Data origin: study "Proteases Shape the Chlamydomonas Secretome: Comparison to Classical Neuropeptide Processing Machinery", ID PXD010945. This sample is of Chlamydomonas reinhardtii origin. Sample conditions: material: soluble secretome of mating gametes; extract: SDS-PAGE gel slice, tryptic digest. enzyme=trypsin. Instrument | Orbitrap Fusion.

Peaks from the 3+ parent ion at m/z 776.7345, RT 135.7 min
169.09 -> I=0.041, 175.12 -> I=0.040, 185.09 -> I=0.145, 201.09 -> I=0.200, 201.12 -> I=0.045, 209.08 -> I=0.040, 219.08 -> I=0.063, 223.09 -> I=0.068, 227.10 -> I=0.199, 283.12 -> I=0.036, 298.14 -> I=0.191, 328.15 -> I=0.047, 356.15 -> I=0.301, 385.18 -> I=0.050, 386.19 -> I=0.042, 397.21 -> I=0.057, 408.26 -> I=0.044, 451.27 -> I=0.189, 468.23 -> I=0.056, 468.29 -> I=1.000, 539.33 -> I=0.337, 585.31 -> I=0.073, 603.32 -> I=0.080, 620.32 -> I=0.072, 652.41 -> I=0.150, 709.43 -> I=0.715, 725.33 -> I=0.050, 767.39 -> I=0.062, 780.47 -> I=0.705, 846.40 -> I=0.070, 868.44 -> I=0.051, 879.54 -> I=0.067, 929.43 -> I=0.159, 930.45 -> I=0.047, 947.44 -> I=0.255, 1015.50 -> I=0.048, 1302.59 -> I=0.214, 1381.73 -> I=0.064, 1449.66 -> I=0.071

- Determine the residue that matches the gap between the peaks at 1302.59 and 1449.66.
  The gap comes to 147.07. The residue that fits is phenylalanine (F), residue mass 147.07.

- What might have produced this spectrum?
  M(+15.99)ATLGLDQTPEEFVAGLAPPVR
Assignment confidence: 0.99
Runners-up: none close

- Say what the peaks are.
  * 468.29 = y4
* 709.43 = y7
* 780.47 = y8
* 539.33 = y5
* 356.15 = internal PEE
* 947.44 = b9
* 1302.59 = b12
* 227.10 = internal PE
* 451.27 = y4-17
* 929.43 = b9-18
* 652.41 = y6
* 603.32 = b6
* 585.31 = b6-18
* 1449.66 = b13
* 846.40 = b8
* 879.54 = y9
* 1381.73 = y13
* 219.08 = b2
* 328.15 = internal TPE
* 175.12 = y1

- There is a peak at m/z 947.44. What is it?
  The peak at m/z 947.44 is the ion b9, which here means the first 9 residues (MATLGLDQT), charge 1+.

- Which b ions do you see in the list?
  b2, b6, b8, b9, b12 and b13.